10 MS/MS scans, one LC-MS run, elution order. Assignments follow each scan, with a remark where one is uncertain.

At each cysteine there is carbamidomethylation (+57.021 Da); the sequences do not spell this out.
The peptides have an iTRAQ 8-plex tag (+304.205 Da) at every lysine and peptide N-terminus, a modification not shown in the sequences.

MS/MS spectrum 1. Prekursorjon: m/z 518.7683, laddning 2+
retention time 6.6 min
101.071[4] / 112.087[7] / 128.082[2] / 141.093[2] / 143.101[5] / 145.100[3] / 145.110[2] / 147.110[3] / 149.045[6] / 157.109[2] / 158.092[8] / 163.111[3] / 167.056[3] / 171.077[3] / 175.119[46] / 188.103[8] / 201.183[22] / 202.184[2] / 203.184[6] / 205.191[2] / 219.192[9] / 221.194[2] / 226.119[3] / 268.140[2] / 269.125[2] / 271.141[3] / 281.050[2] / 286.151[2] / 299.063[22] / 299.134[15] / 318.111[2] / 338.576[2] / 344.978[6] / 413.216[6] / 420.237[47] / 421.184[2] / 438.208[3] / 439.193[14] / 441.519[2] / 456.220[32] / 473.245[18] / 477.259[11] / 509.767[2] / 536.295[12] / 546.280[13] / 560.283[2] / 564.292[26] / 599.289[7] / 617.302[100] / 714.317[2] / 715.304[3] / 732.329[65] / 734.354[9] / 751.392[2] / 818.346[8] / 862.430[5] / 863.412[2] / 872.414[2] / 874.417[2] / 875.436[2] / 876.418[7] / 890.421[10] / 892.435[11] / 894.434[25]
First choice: DGSP[+15.9949]GQR (moderate, 65%) / another sequence or form (very low, 35%)
Fragment assignments: 617.302 [y6]; 420.237 [b1]; 175.119 [y1]; 456.220 [y4-NH3]; 564.292 [b3]; 473.245 [y4]; 299.134 [int(P[+15.9949]GQ)]; 546.280 [b3-H2O]; 536.295 [a3]; 477.259 [b2]; 734.354 [b5]; 158.092 [y1-NH3]; 112.087 [Imm-R-NH3]; 599.289 [y6-H2O]; 862.430 [b6]; 101.071 [Imm-Q]; 171.077 [int(P[+15.9949]G)]; 509.767 [precursor-H2O 2+]; 560.283 [y5]; 286.151 [y2-NH3]; 157.109 [y1-H2O]

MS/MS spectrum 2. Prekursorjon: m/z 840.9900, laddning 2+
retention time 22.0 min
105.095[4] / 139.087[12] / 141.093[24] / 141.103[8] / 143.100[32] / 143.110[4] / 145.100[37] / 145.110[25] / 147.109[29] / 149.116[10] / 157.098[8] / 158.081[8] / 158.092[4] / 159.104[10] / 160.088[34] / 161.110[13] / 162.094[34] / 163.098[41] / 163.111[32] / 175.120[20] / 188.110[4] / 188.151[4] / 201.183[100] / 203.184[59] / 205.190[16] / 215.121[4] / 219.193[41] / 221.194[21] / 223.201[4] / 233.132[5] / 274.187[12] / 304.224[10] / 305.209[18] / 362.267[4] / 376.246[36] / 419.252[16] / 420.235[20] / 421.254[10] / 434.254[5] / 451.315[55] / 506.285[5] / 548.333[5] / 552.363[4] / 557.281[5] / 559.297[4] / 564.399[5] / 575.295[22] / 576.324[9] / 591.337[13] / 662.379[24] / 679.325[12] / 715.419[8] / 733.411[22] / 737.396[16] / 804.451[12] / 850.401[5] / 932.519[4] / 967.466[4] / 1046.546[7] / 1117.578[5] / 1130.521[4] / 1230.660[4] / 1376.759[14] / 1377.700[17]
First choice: ATNAAAQNAIK (very high, 99%)
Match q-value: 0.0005; Specificity: one end was not made by the enzyme
Fragment assignments: 451.315 [y1]; 376.246 [b1]; 662.379 [b4]; 733.411 [b5]; 305.209 [intact tag]; 591.337 [b3]; 804.451 [b6]; 1046.546 [b8]; 1117.578 [b9]; 564.399 [y2]; 1230.660 [b10]; 932.519 [b7]

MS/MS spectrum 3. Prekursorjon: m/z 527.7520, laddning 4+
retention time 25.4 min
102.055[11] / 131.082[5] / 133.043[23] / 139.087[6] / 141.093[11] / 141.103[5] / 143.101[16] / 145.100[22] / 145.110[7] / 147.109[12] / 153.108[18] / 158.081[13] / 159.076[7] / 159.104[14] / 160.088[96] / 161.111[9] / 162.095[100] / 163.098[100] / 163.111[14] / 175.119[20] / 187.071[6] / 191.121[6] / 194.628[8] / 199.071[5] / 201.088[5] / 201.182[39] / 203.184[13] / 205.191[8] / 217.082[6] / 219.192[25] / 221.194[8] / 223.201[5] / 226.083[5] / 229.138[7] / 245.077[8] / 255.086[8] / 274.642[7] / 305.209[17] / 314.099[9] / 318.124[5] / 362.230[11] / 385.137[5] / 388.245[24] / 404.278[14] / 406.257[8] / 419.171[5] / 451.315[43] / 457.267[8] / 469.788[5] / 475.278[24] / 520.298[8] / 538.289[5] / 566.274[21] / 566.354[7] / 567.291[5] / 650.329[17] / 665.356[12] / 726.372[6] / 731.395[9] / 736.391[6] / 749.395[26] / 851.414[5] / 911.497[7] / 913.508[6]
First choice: TCVADESAENCDK as its M+1 isotope (high, 90%)
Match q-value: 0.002; Protein: Albumin (ALB, P02768)
Fragment assignments: 451.315 [y1]; 133.043 [Imm-C(cam)]; 305.209 [intact tag]; 665.356 [b3]; 102.055 [Imm-E]; 406.257 [b1]; 736.391 [b4]; 726.372 [y3]; 538.289 [a2]; 851.414 [b5]

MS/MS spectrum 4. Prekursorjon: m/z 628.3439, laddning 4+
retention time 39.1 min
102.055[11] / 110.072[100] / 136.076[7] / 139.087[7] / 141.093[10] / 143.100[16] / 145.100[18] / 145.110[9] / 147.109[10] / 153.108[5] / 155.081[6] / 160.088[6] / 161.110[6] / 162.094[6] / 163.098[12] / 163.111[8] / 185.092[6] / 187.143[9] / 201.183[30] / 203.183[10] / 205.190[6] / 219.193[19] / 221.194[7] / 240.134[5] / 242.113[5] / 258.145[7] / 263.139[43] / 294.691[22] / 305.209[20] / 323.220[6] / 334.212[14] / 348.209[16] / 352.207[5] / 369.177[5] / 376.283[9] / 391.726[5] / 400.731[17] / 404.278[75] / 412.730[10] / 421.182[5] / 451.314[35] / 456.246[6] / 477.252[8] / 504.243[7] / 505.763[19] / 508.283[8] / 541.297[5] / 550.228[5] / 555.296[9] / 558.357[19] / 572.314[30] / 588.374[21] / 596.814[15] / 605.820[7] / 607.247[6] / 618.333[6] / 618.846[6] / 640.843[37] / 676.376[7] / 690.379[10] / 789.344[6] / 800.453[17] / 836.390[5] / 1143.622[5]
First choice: VPGHEEGVTISGLEPDHK as its M+1 isotope (very high, 99%)
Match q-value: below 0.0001; Protein: Tenascin-X (TNXB, P22105)
Fragment assignments: 110.072 [Imm-H]; 404.278 [b1]; 451.314 [y1]; 294.691 [y2 2+]; 588.374 [y2]; 305.209 [intact tag]; 505.763 [b7 2+]; 558.357 [b3]; 800.453 [y4]; 400.731 [y4 2+]; 348.209 [b4 2+]; 596.814 [b9-H2O 2+]; 102.055 [Imm-E]; 412.730 [b5 2+]; 376.283 [a1]; 555.296 [b8 2+]; 477.252 [b6 2+]; 258.145 [int(GVT)]; 605.820 [b9 2+]; 456.246 [y5-H2O 2+]; 607.247 [int(PGHEEG)]; 155.081 [int(PG)]; 541.297 [y7-H2O 2+]; 421.182 [int(PGHE)]; 352.207 [y3 2+]; 391.726 [y4-H2O 2+]; 240.134 [int(GVT-H2O)]

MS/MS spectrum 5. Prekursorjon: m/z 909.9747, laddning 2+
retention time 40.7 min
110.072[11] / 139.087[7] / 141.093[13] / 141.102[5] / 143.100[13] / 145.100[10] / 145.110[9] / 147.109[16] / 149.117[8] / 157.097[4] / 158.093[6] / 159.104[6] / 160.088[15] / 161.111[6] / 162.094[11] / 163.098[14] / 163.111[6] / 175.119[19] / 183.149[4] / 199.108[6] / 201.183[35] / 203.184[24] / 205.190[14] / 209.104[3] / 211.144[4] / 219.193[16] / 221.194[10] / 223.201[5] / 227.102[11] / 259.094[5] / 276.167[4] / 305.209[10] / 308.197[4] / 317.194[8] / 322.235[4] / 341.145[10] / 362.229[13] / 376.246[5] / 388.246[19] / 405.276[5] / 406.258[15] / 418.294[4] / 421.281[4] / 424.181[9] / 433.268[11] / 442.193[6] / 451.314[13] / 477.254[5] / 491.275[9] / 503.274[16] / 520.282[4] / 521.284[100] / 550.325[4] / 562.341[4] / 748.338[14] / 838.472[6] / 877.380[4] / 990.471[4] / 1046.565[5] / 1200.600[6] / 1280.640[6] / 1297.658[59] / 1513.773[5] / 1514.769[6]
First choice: TDPPIIEGNMEAAR as its M+1 isotope (very high, 99%)
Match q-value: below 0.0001; Protein: Contactin-1 (CNTN1, Q12860)
Fragment assignments: 521.284 [b2]; 1297.658 [y12]; 175.119 [y1]; 503.274 [b2-H2O]; 406.258 [b1]; 748.338 [y7]; 305.209 [intact tag]; 317.194 [y3]; 1280.640 [y12-NH3]; 158.093 [y1-NH3]; 1200.600 [y11]; 308.197 [int(PPI)]; 421.281 [int(PPII)]; 877.380 [y8]; 550.325 [int(PPIIE)]; 990.471 [y9]

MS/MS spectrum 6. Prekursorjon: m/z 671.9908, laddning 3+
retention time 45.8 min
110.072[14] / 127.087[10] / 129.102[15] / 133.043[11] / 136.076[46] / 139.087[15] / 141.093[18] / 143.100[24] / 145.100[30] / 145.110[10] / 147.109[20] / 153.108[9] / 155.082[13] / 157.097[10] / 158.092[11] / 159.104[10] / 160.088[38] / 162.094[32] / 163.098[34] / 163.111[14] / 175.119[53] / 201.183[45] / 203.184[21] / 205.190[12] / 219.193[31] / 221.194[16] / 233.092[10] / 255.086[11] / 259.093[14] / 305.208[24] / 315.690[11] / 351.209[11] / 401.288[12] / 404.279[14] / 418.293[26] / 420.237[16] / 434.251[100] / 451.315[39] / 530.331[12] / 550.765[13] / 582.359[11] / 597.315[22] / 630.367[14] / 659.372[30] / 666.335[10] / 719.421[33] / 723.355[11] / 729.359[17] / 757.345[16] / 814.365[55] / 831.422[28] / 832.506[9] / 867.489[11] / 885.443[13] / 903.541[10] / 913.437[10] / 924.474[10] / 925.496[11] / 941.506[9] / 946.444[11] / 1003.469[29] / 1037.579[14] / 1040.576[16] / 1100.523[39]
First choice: EYCGVPGDGDEELLR as its M+1 isotope (very high, 99%)
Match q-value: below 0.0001; Protein: Protein AMBP (AMBP, P02760)
Fragment assignments: 434.251 [b1]; 814.365 [b4]; 175.119 [y1]; 136.076 [Imm-Y]; 1100.523 [y10]; 659.372 [y5]; 1003.469 [y9]; 831.422 [y7]; 597.315 [b2]; 729.359 [a3]; 757.345 [b3]; 550.765 [y10 2+]; 885.443 [a5]; 401.288 [y3]; 530.331 [y4]; 133.043 [Imm-C(cam)]; 158.092 [y1-NH3]; 946.444 [y8]; 913.437 [b5]

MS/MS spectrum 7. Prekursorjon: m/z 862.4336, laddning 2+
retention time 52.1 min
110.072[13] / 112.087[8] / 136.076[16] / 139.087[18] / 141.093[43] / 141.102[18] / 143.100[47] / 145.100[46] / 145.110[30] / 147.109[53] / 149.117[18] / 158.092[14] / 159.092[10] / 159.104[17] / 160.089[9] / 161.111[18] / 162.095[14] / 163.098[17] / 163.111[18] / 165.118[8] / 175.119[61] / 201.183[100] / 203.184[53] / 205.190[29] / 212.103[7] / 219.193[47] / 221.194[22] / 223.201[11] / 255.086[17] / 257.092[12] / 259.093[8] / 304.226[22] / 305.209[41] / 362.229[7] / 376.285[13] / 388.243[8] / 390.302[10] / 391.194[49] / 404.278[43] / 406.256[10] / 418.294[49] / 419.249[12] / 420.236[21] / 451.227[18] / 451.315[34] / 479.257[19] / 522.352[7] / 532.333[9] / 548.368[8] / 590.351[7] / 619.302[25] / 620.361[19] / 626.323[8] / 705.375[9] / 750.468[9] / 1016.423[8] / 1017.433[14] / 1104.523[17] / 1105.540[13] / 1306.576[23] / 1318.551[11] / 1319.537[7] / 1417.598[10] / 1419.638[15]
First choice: ISDLQEDLDSER (low, 55%) / another sequence or form (low, 45%)
Fragment assignments: 175.119 [y1]; 391.194 [y3]; 418.294 [b1]; 619.302 [y5]; 1306.576 [y11]; 620.361 [b3]; 1104.523 [y9]; 158.092 [y1-NH3]; 390.302 [a1]; 112.087 [Imm-R-NH3]

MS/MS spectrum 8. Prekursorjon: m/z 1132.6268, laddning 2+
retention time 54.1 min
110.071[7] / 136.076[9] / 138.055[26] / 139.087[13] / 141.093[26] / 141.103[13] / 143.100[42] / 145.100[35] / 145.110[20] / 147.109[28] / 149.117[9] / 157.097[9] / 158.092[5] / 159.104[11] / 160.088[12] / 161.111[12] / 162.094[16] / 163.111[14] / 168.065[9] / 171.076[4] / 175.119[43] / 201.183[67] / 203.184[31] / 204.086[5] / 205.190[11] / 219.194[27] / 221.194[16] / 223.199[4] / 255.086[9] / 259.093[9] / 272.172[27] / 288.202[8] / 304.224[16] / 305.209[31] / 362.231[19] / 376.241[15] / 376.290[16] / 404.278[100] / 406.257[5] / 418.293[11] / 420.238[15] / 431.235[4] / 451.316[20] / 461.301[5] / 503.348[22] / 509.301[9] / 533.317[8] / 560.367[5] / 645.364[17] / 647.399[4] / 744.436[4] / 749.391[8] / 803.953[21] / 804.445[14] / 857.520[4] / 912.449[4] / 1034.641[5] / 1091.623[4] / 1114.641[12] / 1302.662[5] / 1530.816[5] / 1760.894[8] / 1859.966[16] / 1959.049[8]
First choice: VVGSSGTQEASVLVTIQQR as its M+1 isotope (very high, 99%)
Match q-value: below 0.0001; Protein: Basement membrane-specific heparan sulfate proteoglycan core protein (HSPG2, P98160)
Fragment assignments: 404.278 [b1]; 175.119 [y1]; 305.209 [intact tag]; 503.348 [b2]; 645.364 [y5]; 1859.966 [y18]; 376.290 [a1]; 1114.641 [y10]; 1760.894 [y17]; 158.092 [y1-NH3]; 560.367 [b3]; 431.235 [y3]; 744.436 [y6]; 857.520 [y7]; 647.399 [b4]

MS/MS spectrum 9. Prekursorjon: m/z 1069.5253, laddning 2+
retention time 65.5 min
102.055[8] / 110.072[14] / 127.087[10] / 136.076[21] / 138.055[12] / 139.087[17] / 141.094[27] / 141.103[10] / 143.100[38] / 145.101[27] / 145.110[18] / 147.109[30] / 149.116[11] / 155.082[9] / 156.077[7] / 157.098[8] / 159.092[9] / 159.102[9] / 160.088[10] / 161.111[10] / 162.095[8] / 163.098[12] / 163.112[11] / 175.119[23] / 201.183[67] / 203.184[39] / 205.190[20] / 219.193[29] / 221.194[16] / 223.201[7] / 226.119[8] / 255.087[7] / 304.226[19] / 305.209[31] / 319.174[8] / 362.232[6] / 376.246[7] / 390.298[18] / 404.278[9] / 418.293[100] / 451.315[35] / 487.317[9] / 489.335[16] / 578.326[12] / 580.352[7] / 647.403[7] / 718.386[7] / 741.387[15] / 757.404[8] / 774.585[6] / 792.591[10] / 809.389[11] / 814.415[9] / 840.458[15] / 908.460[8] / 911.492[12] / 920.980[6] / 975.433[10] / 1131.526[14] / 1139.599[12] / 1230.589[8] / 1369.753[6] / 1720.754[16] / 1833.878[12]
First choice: unassigned

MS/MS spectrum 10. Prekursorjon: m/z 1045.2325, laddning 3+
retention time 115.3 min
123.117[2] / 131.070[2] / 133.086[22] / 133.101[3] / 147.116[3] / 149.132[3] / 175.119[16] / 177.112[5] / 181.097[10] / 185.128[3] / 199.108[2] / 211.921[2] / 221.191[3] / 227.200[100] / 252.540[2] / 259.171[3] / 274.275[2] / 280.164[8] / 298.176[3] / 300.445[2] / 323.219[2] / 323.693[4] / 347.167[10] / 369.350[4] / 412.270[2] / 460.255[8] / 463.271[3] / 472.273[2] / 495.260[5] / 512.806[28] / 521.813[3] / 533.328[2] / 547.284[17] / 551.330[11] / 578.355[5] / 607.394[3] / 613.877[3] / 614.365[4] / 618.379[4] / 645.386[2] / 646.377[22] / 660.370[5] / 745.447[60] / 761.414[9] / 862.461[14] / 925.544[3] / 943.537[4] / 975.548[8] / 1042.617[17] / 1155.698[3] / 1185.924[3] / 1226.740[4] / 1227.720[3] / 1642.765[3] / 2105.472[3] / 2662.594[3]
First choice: QNVVPTVLALGSDVDMDVLTTLSLGDR as its M+1 isotope (very high, 99%)
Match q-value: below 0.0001; Protein: Collagen alpha-2(VI) chain (COL6A2, P12110)
Fragment assignments: 745.447 [b4]; 646.377 [b3]; 547.284 [y5]; 1042.617 [b7]; 175.119 [y1]; 862.461 [y8]; 181.097 [int(PT-H2O)]; 347.167 [y3]; 761.414 [y7]; 975.548 [y9]; 280.164 [int(VPT-H2O)]; 460.255 [y4]; 660.370 [y6]; 943.537 [b6]; 618.379 [a3]; 1226.740 [b9]; 298.176 [int(VPT)]; 925.544 [b6-H2O]; 1155.698 [b8]; 185.128 [int(LA)]; 199.108 [int(PT)]

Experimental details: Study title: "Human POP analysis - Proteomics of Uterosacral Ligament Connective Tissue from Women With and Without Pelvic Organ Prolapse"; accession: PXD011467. The sample was taken from Homo sapiens. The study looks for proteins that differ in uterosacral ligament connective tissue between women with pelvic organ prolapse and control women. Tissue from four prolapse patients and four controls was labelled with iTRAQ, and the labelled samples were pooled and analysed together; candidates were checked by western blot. Peptides were generated by digestion with trypsin. MS/MS acquired on Q Exactive.